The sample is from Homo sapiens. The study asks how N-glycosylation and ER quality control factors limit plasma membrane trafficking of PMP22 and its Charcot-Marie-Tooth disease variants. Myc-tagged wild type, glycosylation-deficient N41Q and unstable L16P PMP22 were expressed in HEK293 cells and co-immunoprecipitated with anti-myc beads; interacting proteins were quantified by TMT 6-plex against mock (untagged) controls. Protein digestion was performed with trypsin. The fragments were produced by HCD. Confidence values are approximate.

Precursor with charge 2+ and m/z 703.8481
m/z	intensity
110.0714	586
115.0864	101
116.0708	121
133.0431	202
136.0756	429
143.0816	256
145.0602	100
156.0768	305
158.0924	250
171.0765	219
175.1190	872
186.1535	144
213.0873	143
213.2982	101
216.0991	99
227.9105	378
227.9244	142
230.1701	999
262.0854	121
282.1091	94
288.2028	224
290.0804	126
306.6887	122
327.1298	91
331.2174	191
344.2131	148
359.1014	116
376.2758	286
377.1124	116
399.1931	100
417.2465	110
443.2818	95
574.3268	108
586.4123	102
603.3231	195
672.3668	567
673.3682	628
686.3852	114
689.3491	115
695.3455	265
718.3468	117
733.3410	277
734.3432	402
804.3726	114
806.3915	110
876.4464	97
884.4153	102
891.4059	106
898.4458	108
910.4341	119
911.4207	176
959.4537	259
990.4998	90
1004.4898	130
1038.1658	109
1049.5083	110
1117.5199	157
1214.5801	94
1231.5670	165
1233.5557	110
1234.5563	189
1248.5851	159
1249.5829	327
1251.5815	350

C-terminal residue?
Arginine, symbol R.

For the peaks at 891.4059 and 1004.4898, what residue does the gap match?
Observed difference: 113.0839. Matching residue: leucine or isoleucine (L/I). Residue mass: 113.0841.

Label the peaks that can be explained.
ion	m/z
y1 +R	175.1190
y5	603.3231
y6 +D	718.3468
b1 +[TMT6plex]-N	344.2131
b2 +V	443.2818
b3 +M	574.3268
b4 +D	689.3491
b5 +D	804.3726
b6 +S	891.4059
b7 +I	1004.4898
y1-NH3	158.0924
b9-H2O	1214.5801
tag ion	230.1701

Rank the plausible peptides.
[TMT6plex]-NVMDDSINNR
Confidence: 0.99

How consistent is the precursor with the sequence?
We calculate m/z 703.8484, so the error is -0.4 ppm.

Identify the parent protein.
Transcription factor E2F5 (E2F5, Q15329), residues 160 to 169.